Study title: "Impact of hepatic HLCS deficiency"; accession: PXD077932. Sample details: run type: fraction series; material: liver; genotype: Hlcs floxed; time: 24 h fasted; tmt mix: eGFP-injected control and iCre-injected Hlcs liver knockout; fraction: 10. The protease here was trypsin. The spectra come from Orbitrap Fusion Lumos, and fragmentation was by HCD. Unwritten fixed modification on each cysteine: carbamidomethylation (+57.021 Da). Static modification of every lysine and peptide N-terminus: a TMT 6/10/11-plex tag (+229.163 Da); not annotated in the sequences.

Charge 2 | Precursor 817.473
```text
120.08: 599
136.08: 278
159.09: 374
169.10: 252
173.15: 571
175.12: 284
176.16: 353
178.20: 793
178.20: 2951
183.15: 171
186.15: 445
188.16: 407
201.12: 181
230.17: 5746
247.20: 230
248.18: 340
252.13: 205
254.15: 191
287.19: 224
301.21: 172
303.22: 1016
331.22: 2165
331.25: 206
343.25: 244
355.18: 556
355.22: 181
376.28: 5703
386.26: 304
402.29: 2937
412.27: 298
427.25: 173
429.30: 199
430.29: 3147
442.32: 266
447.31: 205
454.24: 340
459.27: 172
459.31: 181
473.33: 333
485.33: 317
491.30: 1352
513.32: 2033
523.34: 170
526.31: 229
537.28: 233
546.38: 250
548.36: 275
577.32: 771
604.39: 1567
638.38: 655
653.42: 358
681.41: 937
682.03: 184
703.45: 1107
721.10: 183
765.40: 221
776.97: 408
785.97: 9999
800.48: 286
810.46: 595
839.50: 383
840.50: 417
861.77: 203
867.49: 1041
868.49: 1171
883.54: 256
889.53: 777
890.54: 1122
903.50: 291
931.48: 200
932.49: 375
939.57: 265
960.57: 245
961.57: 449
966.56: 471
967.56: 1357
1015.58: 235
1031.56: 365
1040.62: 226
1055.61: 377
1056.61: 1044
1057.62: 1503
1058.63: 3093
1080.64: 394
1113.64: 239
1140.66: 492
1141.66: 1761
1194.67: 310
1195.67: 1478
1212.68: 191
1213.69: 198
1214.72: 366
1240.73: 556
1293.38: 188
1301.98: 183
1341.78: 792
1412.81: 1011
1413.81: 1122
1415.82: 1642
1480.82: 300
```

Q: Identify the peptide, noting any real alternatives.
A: TVM[+15.9949]PAWVIDK
ID confidence: 99%
Other contenders: nothing close

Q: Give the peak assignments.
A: 376.28 y1, 491.30 y2, 604.39 y3, 703.45 y4, 889.53 y5, 960.57 y6, 1057.62 y7, 331.22 b1, 430.29 b2, 577.32 b3, 931.48 b6, 1140.66 y8-CH4SO, 412.27 b2-H2O, 513.32 b3-CH4SO, 681.41 b5-CH4SO, 867.49 b6-CH4SO, 966.56 b7-CH4SO, 1194.67 b9-CH4SO, 303.22 a1, 402.29 a2, 903.50 a6, 355.18 int(PAW), 454.24 int(PAWV), 159.09 imm(W), 230.17 tag ion